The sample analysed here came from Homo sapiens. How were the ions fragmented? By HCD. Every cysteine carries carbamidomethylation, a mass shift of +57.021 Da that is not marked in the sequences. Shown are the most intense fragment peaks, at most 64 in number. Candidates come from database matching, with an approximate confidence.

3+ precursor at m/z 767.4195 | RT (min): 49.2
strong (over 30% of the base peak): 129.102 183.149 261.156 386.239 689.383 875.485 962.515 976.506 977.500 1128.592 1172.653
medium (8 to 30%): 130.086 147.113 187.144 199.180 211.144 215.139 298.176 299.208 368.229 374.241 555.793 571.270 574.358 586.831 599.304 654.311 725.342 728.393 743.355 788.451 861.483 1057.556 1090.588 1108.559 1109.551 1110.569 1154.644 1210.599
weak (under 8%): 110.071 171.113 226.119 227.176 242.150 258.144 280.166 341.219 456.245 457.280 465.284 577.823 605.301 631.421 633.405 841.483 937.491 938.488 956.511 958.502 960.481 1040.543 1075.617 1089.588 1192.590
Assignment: KVASPGSTIDTAPLSSVDSLINK (confidence 0.90)
Modifications: none | Precursor error: +4.2 ppm | Source protein: Cingulin (CGN, Q9P2M7) | Position in protein: 162-184 | Organism: Homo sapiens | Measured neutral mass: 2299.237 Da
Explained peaks: y1 at 147.113 | y2 at 261.156 | y3 at 374.241 | y5 at 574.358 | y6 at 689.383 | y7 at 788.451 | y8 at 875.485 | y9 at 962.515 | y11 at 1172.653 | y11++ at 586.831 | b3 at 299.208 | b4 at 386.239 | b5++ at 242.150 | b8 at 728.393 | b9 at 841.483 | b10 at 956.511 | b11 at 1057.556 | b12 at 1128.592 | y1-H2O at 129.102 | y1-NH3 at 130.086 | y11-H2O at 1154.644 | y11-H2O++ at 577.823 | b2-NH3 at 211.144 | b4-H2O at 368.229 | b5-H2O at 465.284 | b10-H2O at 938.488 | b12-H2O++ at 555.793 | internal VA at 171.113 | internal TI-CO at 187.144 | internal LI-CO at 199.180 | internal TI at 215.139 | internal LI at 227.176 | internal VAS at 258.144 | internal PLS-H2O at 280.166 | internal PLS at 298.176 | internal LIN at 341.219 | internal PGSTI at 456.245 | internal PGSTID at 571.270 | internal PLSSVD at 599.304